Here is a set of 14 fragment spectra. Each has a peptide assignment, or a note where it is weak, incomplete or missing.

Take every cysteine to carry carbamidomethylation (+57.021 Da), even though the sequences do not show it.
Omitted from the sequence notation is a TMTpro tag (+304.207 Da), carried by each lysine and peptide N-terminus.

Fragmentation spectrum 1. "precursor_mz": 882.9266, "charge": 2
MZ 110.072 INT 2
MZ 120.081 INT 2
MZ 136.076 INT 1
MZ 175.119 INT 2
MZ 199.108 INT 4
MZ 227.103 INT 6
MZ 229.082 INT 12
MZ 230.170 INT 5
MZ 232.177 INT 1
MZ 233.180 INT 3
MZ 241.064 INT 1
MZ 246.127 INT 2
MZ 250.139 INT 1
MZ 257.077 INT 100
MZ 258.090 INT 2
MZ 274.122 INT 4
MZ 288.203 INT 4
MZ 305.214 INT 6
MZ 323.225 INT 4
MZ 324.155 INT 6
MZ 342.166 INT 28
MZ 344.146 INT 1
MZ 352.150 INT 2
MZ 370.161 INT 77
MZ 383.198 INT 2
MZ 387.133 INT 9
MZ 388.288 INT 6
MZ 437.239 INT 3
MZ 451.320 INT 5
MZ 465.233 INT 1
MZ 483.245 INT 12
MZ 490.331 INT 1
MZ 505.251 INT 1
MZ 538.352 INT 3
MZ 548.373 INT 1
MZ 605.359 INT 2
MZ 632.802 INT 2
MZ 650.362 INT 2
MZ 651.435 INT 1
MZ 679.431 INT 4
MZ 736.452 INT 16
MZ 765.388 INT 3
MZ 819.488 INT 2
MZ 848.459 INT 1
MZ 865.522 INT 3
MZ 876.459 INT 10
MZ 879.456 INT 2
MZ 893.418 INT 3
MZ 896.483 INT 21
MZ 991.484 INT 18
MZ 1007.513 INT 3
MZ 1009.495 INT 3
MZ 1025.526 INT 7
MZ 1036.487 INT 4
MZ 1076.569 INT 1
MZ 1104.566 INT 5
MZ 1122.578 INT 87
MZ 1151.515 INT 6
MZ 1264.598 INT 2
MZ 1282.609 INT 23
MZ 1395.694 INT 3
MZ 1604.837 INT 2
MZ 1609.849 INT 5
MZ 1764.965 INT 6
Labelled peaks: -
Top candidate: none found
Neutral mass: 1763.839 Da

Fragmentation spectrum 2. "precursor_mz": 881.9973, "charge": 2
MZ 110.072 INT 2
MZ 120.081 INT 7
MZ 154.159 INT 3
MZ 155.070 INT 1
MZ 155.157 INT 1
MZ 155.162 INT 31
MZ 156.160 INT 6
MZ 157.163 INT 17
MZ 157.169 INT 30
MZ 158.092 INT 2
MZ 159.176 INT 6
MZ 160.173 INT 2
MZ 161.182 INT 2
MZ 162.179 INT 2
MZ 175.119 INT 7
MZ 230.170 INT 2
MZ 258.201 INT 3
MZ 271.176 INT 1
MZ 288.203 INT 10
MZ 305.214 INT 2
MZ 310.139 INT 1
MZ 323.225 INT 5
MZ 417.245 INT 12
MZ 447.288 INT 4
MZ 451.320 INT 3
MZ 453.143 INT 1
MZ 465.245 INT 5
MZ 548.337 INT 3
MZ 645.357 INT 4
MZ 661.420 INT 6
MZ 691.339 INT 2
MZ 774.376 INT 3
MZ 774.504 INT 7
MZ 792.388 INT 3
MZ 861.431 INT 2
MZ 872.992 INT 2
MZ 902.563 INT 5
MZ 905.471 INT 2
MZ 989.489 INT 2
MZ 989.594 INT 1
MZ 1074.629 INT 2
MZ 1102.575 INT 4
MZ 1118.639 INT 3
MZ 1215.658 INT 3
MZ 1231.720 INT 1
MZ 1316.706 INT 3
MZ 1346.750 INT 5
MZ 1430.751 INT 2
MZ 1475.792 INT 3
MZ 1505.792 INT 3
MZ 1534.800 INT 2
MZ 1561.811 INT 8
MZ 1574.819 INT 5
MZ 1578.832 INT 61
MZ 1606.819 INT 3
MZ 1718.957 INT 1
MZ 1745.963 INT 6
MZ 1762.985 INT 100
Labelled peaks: -
Top candidate: none found
Neutral mass: 1761.980 Da

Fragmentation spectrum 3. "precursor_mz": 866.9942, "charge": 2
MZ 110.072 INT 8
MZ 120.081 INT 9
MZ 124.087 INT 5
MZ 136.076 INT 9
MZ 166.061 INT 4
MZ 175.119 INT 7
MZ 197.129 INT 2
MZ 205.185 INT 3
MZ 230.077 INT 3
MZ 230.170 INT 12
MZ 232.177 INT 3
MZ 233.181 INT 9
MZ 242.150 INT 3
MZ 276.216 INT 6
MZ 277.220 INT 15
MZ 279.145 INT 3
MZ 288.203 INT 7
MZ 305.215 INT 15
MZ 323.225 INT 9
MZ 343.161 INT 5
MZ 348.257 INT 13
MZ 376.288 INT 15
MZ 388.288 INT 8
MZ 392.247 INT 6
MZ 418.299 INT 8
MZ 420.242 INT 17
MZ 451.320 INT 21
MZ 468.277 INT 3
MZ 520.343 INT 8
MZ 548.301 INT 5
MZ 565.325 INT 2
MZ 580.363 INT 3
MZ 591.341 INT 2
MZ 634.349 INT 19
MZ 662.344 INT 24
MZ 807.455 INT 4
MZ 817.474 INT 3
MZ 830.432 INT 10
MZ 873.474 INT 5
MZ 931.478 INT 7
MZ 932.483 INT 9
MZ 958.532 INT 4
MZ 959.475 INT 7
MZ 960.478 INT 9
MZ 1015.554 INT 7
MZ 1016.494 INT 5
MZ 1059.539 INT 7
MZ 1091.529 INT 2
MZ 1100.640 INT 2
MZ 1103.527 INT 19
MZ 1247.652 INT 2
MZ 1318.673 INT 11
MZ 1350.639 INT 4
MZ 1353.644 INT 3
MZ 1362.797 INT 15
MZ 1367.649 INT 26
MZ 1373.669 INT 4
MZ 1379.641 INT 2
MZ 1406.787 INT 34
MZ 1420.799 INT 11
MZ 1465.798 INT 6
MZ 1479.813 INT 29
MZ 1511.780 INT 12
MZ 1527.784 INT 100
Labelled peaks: -
Top candidate: unidentified
Neutral mass: 1731.974 Da

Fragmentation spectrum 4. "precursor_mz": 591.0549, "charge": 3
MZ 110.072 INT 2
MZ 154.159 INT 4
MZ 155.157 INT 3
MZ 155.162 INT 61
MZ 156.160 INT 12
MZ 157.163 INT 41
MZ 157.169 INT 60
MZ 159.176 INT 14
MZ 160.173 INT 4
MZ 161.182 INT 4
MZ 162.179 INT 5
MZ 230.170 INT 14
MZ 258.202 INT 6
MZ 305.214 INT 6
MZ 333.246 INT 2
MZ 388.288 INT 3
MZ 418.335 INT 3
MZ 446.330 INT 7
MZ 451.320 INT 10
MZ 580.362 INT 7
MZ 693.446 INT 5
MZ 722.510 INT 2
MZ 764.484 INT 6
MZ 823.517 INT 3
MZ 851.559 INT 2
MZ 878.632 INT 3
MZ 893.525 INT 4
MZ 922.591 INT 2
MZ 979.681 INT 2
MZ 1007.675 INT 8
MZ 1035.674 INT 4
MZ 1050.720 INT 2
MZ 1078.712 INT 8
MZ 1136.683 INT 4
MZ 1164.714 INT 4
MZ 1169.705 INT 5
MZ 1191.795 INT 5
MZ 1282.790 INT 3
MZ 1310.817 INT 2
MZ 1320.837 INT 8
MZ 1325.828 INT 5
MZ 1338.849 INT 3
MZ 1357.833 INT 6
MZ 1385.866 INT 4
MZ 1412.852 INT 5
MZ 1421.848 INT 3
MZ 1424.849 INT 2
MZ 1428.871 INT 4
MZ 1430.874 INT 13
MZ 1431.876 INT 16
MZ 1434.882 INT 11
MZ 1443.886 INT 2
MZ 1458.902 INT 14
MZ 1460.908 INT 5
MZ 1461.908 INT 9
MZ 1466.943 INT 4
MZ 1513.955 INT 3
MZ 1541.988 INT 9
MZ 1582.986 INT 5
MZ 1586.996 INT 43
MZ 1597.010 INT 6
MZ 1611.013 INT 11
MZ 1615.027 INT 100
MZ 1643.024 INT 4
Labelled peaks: -
Top candidate: none found
Neutral mass: 1770.143 Da

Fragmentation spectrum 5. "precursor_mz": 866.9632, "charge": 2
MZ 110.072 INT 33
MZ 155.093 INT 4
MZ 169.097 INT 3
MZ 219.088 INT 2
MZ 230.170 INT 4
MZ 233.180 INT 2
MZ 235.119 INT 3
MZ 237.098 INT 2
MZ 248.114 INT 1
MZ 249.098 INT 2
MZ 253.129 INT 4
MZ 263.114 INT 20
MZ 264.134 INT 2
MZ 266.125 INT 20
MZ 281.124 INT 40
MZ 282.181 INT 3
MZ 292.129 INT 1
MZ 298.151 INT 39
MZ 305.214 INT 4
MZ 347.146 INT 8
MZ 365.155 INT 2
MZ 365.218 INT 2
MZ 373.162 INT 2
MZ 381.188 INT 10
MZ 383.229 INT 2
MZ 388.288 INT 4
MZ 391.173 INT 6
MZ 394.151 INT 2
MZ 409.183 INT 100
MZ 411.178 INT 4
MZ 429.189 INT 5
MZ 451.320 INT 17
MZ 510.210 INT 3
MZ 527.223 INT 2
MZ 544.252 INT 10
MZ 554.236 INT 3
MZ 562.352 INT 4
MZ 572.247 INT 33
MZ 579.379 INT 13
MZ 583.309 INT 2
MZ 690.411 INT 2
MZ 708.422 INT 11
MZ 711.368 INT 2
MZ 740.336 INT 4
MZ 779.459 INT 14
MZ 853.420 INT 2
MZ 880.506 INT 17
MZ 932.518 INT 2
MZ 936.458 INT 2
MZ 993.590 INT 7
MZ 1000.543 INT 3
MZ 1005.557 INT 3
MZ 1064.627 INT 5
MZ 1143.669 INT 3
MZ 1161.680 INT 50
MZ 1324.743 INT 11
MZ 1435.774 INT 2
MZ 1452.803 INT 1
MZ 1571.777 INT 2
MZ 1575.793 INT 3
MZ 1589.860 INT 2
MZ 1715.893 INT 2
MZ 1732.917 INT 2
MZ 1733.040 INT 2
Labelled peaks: -
Top candidate: unassigned
Neutral mass: 1731.912 Da

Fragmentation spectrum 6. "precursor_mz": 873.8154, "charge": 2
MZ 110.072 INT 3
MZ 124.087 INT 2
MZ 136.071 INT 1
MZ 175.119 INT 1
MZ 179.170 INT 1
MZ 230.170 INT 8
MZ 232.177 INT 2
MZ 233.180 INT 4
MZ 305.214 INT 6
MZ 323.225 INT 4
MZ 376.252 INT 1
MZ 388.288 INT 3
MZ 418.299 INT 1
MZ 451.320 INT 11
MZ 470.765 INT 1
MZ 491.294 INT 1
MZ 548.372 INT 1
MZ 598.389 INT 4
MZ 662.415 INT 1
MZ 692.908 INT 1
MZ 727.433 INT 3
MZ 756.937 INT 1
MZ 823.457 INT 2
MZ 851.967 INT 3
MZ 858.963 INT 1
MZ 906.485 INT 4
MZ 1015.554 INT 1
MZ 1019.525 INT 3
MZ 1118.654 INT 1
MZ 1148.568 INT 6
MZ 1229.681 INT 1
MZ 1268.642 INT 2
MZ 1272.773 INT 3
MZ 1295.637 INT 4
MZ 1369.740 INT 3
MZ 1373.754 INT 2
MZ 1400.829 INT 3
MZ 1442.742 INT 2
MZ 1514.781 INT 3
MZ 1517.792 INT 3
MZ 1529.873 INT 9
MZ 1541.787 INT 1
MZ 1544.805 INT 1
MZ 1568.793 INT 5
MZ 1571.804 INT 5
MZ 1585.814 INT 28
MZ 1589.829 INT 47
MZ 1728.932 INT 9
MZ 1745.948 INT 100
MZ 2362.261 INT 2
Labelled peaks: -
Top candidate: no reliable match
Neutral mass: 1745.616 Da

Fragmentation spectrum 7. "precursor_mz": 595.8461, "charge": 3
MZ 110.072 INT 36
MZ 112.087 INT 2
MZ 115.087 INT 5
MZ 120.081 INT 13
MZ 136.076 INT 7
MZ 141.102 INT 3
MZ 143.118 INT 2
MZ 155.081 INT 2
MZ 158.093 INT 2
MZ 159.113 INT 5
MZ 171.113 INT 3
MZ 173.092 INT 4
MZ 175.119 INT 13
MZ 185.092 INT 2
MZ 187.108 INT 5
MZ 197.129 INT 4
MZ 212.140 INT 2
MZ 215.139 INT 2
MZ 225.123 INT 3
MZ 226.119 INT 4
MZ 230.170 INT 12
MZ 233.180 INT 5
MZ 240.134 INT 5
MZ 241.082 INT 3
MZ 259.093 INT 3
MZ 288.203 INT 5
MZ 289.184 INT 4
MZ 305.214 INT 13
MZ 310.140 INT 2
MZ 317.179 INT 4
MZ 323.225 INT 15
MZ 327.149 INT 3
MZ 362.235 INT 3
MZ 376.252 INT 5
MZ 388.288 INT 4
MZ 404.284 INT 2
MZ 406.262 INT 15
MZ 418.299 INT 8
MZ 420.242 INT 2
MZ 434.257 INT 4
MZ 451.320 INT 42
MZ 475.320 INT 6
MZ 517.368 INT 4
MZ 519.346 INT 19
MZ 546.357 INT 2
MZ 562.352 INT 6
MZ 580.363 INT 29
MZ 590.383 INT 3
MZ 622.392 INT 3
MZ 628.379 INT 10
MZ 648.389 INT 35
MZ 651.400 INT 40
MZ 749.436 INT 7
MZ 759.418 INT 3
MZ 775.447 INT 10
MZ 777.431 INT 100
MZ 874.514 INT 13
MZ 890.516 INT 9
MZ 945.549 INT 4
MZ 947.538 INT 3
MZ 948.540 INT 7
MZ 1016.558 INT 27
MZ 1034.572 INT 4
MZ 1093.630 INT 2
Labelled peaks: -
Top candidate: unassigned
Neutral mass: 1784.516 Da

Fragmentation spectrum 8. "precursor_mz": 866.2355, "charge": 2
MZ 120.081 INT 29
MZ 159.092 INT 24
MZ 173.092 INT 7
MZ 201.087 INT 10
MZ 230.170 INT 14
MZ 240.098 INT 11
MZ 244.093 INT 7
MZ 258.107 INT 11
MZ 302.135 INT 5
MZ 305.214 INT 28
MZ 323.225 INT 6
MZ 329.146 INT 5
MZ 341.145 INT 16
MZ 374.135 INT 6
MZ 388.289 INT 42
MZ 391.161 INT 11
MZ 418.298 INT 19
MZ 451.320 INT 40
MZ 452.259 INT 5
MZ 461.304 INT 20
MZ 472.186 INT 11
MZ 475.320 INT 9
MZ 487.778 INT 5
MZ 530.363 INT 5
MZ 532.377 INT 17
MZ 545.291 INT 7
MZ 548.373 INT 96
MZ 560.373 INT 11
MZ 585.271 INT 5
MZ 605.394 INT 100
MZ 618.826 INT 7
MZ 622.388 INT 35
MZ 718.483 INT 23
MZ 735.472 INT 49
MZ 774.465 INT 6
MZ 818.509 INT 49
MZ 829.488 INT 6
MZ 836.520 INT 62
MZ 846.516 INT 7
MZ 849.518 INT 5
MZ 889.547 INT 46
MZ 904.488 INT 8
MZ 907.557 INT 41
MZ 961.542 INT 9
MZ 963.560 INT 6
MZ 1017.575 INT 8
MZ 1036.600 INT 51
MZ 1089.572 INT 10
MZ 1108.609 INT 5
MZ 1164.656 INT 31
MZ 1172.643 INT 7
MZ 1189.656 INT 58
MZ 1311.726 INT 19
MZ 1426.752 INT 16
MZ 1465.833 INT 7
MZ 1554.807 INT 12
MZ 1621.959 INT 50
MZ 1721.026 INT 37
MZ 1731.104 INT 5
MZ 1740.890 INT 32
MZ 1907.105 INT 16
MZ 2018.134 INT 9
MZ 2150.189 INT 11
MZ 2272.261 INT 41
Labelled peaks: -
Top candidate: unidentified
Neutral mass: 1730.456 Da

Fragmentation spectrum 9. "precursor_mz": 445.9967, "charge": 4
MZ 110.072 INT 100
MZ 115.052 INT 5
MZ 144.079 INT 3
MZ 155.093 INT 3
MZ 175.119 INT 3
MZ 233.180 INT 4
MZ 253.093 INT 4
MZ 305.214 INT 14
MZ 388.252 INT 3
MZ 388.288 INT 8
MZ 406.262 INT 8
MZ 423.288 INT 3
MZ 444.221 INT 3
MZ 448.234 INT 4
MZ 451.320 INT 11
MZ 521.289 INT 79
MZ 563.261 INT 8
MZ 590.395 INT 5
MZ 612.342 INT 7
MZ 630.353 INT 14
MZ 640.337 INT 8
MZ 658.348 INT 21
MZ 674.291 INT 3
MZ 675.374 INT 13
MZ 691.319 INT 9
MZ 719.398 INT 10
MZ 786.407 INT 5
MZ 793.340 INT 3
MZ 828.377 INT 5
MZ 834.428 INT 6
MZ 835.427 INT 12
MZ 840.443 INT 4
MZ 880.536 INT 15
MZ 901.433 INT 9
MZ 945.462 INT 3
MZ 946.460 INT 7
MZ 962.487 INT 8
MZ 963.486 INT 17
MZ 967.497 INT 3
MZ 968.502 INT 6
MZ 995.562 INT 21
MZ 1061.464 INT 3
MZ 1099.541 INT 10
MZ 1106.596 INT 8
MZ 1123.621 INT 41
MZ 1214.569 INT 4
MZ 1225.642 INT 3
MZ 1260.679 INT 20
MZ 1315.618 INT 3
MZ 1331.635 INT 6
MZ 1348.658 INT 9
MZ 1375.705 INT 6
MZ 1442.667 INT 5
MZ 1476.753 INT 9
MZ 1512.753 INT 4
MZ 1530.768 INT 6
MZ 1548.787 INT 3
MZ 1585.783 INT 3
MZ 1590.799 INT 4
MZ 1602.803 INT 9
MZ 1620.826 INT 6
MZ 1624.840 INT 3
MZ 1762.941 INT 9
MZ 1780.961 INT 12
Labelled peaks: -
Top candidate: none found
Neutral mass: 1779.958 Da

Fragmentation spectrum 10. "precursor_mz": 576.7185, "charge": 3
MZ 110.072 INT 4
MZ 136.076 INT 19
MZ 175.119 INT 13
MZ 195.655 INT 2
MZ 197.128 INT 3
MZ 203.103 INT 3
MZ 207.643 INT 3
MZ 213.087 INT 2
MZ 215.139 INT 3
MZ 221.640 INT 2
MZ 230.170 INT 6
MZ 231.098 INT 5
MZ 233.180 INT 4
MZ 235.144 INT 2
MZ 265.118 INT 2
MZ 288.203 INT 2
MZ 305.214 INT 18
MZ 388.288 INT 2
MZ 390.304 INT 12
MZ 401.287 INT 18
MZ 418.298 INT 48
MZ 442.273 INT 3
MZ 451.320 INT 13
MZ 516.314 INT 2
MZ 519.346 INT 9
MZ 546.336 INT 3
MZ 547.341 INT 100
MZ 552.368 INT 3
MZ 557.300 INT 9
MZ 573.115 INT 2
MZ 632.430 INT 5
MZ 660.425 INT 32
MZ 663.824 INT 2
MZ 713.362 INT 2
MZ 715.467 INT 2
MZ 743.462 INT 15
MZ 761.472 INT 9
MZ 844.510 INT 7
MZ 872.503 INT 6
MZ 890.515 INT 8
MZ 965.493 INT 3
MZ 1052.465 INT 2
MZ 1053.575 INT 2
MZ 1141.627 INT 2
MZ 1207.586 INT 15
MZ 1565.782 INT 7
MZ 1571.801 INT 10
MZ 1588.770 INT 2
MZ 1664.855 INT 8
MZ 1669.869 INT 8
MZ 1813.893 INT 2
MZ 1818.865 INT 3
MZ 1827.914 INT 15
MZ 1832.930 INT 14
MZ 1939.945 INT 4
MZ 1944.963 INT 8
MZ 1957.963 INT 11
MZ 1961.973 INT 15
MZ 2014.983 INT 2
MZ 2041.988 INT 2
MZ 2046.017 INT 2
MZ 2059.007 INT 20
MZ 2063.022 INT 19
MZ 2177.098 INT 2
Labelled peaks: -
Top candidate: no confident match
Neutral mass: 1727.134 Da

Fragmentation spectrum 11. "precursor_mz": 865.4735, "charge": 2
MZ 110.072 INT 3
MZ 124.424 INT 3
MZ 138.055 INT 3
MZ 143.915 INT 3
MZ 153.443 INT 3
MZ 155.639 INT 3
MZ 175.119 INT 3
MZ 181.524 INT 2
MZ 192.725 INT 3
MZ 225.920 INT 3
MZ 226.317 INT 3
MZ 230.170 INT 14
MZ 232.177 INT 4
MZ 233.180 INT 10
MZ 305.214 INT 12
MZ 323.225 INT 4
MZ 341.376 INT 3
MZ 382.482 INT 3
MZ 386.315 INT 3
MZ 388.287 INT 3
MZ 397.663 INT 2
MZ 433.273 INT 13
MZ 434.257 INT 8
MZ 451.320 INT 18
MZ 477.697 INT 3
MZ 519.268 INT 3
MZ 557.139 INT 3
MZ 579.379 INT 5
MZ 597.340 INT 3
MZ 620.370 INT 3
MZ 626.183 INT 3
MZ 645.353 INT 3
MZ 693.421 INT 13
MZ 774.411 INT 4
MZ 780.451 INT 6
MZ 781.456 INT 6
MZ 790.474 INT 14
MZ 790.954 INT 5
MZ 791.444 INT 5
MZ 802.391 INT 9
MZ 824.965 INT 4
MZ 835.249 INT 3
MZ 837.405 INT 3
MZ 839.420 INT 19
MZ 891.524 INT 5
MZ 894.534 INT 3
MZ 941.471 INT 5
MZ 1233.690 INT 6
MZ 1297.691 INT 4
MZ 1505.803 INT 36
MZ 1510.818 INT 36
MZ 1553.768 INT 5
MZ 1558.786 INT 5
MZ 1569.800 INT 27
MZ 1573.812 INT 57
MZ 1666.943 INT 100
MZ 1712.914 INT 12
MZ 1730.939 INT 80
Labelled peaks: {"y1 +K": 451.320, "y2 +Q": 579.379, "y3 +N": 693.421, "y4 +P": 790.474, "y5 +T": 891.524, "b1 +Q": 433.273, "b4 +YQD": 839.420, "intact tag": 305.214}
Top candidate: QYQDTPNQK
Match probability: 0.90
Modified residues: only the fixed ones | Calculated monoisotopic mass: 1728.9292 Da | Source protein: m7GpppN-mRNA hydrolase (DCP2, A0A9F2W7U4) | Neutral mass: 1728.932 Da

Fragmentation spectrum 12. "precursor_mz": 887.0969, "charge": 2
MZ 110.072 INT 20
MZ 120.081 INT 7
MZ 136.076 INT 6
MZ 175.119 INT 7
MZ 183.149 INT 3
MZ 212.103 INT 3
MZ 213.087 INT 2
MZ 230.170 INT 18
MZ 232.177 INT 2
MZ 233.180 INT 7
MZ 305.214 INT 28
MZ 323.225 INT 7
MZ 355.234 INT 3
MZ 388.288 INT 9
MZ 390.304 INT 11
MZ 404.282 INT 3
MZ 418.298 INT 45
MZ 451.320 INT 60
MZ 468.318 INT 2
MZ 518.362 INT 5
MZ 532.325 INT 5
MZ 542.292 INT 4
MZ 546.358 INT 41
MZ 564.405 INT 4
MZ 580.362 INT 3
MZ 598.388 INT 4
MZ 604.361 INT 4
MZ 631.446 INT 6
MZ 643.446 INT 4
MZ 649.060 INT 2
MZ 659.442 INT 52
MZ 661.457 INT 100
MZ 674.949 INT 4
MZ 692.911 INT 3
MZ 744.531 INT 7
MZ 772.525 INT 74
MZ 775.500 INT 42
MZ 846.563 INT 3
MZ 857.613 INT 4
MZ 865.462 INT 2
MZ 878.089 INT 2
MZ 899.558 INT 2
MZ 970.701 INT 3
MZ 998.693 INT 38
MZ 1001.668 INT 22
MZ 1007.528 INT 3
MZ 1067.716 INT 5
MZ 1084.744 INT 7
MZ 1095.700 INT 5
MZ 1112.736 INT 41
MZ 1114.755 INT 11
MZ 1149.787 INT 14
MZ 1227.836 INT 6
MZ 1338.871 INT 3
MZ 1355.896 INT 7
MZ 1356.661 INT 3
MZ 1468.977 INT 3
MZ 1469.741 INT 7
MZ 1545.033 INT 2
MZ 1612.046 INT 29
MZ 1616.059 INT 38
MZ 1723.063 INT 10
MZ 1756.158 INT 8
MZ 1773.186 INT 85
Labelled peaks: -
Top candidate: not identified
Neutral mass: 1772.179 Da

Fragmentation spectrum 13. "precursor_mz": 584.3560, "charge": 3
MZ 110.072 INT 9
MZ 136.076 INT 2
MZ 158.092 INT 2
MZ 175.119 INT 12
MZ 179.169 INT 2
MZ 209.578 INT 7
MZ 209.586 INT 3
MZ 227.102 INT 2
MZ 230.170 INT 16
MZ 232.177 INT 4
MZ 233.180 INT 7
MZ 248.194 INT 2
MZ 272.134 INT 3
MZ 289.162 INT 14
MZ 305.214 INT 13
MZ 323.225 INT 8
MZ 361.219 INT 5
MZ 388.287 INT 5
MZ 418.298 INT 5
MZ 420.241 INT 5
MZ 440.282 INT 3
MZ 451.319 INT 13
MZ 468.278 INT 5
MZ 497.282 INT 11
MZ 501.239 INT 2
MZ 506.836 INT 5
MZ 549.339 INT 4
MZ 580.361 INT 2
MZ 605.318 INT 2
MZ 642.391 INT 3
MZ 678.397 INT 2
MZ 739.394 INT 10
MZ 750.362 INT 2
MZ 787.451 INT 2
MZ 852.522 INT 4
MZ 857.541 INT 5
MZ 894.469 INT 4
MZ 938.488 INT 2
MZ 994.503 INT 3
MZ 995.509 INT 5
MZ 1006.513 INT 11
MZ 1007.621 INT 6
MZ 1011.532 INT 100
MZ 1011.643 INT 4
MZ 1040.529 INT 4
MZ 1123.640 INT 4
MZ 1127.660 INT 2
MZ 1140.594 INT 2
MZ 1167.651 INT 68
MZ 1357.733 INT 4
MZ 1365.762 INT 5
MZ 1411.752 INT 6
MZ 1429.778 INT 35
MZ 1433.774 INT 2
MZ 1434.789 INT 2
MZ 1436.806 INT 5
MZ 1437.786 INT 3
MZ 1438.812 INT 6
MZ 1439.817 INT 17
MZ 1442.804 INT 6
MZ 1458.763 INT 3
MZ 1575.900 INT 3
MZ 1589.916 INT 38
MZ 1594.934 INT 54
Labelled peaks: {"y1 +K": 451.319, "y2 +E": 580.361, "y3^2 +K": 506.836, "y6^2 +GVD": 642.391, "b1 +Y": 468.278, "b4 +GVD": 739.394, "a1": 440.282, "immonium Y": 136.076, "intact tag": 305.214}
Top candidate: YGVDKEK
Match probability: 0.55
Neutral mass: 1750.046 Da

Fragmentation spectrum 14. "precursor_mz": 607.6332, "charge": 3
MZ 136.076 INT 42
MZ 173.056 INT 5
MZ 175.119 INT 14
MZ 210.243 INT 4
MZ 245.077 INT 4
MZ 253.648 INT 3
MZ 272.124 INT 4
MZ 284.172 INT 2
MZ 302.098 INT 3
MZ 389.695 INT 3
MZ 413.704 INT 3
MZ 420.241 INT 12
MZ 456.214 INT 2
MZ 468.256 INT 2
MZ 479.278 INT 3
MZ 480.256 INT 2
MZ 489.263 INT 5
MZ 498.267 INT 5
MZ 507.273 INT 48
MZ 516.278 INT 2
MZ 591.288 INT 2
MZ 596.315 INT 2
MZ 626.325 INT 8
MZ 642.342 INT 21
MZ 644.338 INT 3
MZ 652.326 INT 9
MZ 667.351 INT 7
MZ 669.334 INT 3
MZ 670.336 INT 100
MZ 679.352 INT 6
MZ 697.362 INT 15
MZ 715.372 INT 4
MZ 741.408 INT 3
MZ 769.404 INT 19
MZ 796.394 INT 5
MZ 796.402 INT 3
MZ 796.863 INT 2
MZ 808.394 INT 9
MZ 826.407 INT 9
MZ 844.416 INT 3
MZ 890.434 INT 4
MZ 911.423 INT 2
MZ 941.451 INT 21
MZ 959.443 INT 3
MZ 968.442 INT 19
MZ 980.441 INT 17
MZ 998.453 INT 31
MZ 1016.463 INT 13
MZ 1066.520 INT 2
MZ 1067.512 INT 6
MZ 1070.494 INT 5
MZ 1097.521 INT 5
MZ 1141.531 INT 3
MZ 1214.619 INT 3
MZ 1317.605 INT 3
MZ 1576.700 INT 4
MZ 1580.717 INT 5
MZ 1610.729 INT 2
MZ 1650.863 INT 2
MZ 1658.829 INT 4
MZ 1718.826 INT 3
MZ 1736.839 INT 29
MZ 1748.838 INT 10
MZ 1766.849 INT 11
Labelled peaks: -
Top candidate: no confident match
Neutral mass: 1819.878 Da

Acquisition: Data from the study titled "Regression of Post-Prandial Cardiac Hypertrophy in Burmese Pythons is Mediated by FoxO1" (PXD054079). Species sampled: Python bivittatus. Proteins were digested with trypsin. Acquisition instrument: Q Exactive HF-X. Peaks come from MaxQuant's processed lists, in which most multiply charged fragments are given as 1+.